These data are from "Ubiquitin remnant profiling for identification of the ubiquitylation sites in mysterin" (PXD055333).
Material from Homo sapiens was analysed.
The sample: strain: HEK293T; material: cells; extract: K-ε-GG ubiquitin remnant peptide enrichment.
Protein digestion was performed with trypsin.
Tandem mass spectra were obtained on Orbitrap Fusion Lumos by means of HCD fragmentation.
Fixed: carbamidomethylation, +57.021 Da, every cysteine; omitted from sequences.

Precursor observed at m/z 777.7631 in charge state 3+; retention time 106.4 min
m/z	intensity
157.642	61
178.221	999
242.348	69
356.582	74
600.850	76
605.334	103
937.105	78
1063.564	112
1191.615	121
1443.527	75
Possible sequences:
1. MSLLQLVEILQSK(+114.04)EPAYVR, about even, 60%
Observed mass: 2330.267 Da
Ions assigned:
ion	m/z
y5	605.334
y8	1063.564
y9	1191.615